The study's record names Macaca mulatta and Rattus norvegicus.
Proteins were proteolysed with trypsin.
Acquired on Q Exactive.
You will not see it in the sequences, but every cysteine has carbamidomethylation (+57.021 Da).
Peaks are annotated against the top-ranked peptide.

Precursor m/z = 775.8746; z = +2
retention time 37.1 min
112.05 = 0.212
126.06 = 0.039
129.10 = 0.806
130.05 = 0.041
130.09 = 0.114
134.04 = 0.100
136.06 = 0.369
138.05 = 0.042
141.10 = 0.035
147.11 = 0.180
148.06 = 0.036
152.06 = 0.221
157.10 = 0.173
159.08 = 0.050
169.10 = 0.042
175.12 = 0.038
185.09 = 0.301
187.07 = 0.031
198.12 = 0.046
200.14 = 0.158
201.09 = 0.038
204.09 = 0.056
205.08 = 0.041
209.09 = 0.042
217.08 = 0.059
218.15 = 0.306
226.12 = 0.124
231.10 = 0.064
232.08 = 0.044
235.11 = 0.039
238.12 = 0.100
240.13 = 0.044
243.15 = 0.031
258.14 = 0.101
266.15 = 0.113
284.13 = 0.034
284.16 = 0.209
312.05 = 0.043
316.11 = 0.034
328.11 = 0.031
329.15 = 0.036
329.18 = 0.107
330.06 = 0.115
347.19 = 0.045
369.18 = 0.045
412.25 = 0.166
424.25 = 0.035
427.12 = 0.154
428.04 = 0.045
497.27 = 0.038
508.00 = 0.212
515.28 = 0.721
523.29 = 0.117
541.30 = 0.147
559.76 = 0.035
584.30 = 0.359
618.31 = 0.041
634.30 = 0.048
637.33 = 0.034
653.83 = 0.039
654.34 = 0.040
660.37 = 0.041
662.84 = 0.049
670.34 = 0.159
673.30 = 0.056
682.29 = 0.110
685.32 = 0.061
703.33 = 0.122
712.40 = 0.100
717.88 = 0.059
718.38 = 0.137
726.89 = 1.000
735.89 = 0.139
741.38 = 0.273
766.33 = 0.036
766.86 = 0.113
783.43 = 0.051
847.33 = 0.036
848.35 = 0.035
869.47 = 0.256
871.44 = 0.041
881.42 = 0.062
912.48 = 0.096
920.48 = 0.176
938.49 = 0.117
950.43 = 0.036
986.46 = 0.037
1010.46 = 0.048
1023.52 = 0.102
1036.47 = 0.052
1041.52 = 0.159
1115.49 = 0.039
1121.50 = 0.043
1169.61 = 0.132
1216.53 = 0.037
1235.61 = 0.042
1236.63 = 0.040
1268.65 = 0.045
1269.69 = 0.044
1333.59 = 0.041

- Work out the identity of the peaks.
  147.11 = y1, 218.15 = y2, 347.19 = y3, 515.28 = y5, 682.29 = y6, 881.42 = y8, 1010.46 = y9, 634.30 = y11 2+, 185.09 = b2, 284.16 = b3, 412.25 = b4, 541.30 = b5, 670.34 = b6, 741.38 = b7, 869.47 = b8, 1036.47 = b9, 1333.59 = b12, 129.10 = y1-H2O, 130.09 = y1-NH3, 200.14 = y2-H2O, 329.18 = y3-H2O, 497.27 = y5-H2O, 584.30 = y6-H3PO4, 712.40 = y7-H3PO4, 783.43 = y8-H3PO4, 912.48 = y9-H3PO4, 1041.52 = y10-H3PO4, 1121.50 = y10-H2O, 1169.61 = y11-H3PO4, 266.15 = b3-H2O, 523.29 = b5-H2O, 938.49 = b9-H3PO4, 1115.49 = b10-H2O, 1235.61 = b12-H3PO4, 618.31 = b12-H3PO4 2+, 653.83 = b13-H3PO4 2+, 157.10 = a2, 726.89 = precursor-H3PO4 2+, 766.86 = precursor-H2O 2+, 141.10 = internal PA-CO, 169.10 = internal PA, 201.09 = internal EA, 240.13 = internal KE-H2O, 258.14 = internal KE, 369.18 = internal PAEA, 654.34 = b13-H3PO4 2+ isotope

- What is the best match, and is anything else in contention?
  SPVKEEAKS[Phospho]PAEAK
Chance of being right: 99%
Alternative assignments: none